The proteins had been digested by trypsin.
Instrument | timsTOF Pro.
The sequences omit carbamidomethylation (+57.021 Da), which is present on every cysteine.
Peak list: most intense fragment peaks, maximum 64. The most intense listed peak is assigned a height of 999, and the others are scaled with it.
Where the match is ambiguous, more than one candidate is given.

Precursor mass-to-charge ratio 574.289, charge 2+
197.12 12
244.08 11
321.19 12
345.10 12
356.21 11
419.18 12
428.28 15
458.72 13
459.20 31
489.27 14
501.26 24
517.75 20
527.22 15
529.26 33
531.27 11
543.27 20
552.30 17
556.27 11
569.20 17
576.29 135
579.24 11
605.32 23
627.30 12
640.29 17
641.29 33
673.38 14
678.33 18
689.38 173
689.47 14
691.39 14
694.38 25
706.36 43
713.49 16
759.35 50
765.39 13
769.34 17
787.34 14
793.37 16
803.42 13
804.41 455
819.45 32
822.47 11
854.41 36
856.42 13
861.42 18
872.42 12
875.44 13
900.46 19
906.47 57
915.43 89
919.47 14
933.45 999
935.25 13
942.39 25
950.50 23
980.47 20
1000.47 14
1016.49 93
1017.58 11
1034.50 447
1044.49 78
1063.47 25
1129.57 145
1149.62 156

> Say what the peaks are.
489.27 y4
576.29 y5 +S
689.38 y6 +L
804.41 y7 +D
933.45 y8 +E
1034.50 y9 +T
517.75 y9++
459.20 b4
872.42 b8
915.43 y8-H2O
458.72 y8-NH3++
1016.49 y9-H2O
197.12 b2-H2O
641.29 b6-H2O
854.41 b8-H2O

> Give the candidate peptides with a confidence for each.
1. LTEDLSNVEK [very strong]